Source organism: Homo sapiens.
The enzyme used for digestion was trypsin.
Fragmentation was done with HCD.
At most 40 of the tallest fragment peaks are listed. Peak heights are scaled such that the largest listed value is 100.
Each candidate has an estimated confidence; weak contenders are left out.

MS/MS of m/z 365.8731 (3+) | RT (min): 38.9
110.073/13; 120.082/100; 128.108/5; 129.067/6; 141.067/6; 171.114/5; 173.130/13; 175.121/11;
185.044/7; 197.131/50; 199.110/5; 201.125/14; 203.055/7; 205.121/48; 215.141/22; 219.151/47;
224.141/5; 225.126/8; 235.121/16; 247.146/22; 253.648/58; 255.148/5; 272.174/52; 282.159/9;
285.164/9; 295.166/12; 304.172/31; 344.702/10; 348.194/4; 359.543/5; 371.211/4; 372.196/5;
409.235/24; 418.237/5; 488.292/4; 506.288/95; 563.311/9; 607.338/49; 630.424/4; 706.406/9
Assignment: Q[Deamidated]LFVTPHPR (90%); QLFVTPHPR with an M+1 precursor (10%)
The 1 Da shift has two readings: isotope or deamidation.
Modifications: deamidation on Q1
Molecular formula: C51H78N14O13
Theoretical neutral mass: 1094.5873 Da
Precursor mass error: +9.3 ppm
Cleavages seen: 7 of 8
Order not shown by the fragments: Q1-L2
Annotated peaks for the leading candidate:
120.082	imm(F)
506.288	y4
253.648	y4 2+
272.174	y2
607.338	y5
205.121	y3 2+
219.151	internal FV-CO
304.172	y5 2+
409.235	y3
215.141	a2
247.146	internal FV
235.121	internal PH
201.125	internal VT
110.073	imm(H)
173.130	internal VT-CO
295.166	y5-H2O 2+
175.121	y1
344.702	y6-H2O 2+
285.164	y7 3+
706.406	y6
225.126	b2-H2O
199.110	internal TP
372.196	b3-H2O
255.148	y2-NH3
418.237	y7-H2O 2+
171.114	internal TP-CO
348.194	internal FVT